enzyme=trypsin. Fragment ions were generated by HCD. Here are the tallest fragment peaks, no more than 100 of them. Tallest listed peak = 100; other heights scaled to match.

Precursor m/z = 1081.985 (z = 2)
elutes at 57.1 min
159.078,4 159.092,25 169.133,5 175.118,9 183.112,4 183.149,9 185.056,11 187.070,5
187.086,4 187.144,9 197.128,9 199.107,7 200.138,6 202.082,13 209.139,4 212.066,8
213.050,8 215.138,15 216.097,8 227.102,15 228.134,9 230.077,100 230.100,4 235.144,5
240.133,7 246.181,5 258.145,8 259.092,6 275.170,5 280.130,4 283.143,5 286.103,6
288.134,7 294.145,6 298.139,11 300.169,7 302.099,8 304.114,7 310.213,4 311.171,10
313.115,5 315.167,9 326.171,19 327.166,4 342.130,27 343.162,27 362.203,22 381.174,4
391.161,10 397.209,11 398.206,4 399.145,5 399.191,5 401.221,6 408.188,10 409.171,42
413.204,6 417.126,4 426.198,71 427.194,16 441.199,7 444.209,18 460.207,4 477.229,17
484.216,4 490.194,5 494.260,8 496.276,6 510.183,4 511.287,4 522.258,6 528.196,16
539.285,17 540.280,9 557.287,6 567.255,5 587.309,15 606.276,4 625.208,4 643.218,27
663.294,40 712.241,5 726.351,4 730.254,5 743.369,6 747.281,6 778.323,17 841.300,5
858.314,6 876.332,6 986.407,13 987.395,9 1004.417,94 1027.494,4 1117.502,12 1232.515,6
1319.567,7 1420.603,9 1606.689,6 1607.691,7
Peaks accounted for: 275.170 = y2; 362.203 = y3; 477.229 = y4; 606.276 = y5; 663.294 = y6; 778.323 = y7; 1004.417 = y9; 1117.502 = y10; 1232.515 = y11; 1319.567 = y12; 1420.603 = y13; 1606.689 = y14; 230.077 = b2; 343.162 = b3; 444.209 = b4; 557.287 = b5; 743.369 = b6; 258.145 = y2-17; 460.207 = y4-17; 986.407 = y9-18; 987.395 = y9-17; 212.066 = b2-18; 213.050 = b2-17; 426.198 = b4-18; 539.285 = b5-18; 726.351 = b6-17; 202.082 = a2; 315.167 = a3; 159.078 = internal GE-28; 187.070 = internal GE; 187.144 = internal LT-28; 197.128 = internal LT-18; 199.107 = internal PE-28; 200.138 = internal NL-28; 215.138 = internal LT; 216.097 = internal SQ; 227.102 = internal PE; 228.134 = internal NL; 286.103 = internal TSD-18; 288.134 = internal WT; 300.169 = internal LW; 302.099 = internal EDG; 304.114 = internal TSD; 326.171 = internal DIP; 342.130 = internal PED; 401.221 = internal TLW; 413.204 = internal SDIP; 417.126 = internal DGED; 490.194 = internal WTSD; 528.196 = internal PEDGE; 643.218 = internal PEDGED; 159.092 = immonium W; 1607.691 = y14 isotope
Sequence: DNLTLWTSDIPEDGEDSQK
Confidence in the match: 0.99
Formula: C91H139N23O38; Matched intensity: 71%; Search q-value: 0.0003